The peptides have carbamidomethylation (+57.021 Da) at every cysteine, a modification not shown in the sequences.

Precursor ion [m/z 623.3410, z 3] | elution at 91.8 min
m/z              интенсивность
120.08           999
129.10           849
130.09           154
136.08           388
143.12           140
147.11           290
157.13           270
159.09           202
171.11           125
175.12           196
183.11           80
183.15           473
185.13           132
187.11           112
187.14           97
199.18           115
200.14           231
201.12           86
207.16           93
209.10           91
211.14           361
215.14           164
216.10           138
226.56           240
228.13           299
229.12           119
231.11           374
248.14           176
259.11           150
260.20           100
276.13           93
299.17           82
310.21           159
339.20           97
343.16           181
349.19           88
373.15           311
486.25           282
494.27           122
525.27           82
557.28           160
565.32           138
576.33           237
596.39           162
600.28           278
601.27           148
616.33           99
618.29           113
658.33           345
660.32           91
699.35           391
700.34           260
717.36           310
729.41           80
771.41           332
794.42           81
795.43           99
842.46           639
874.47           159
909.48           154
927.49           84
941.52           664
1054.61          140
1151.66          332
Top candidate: QFNLDVPIVALTAHAMK [near certain]
Modified residues: none
Molecular formula: C85H138N22O23S
Theoretical neutral mass: 1867.0026 Da
Neutral mass: 1867.001 Da
Ions assigned: y1 147.11, y3 349.19, y4 486.25, y5 557.28, y6 658.33, y7 771.41, y8 842.46, y9 941.52, y10 1054.61, y11 1151.66, y11++ 576.33, b2 276.13, b5 618.29, b6 717.36, b8 927.49, y1-H2O 129.10, y1-NH3 130.09, b2-NH3 259.11, b3-NH3 373.15, b5-H2O 600.28, b5-NH3 601.27, b6-H2O 699.35, b6-NH3 700.34, b8-H2O 909.48, a2 248.14, internal VA-CO 143.12, internal AL-CO 157.13, internal VA 171.11, internal PI-CO 183.15, internal AL 185.13, internal LT-CO 187.14, internal NL-CO 200.14, internal AH 209.10, internal PI 211.14, internal LT 215.14, internal NL 228.13, internal VPI 310.21, internal NLD 343.16, immonium F 120.08

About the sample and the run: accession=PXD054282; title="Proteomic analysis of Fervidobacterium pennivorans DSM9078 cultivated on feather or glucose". Organism: Fervidobacterium pennivorans DSM 9078. The sample: strain: DSM 9078; genome: CP003260. Digestion protease: trypsin. Recorded on Orbitrap Exploris 480.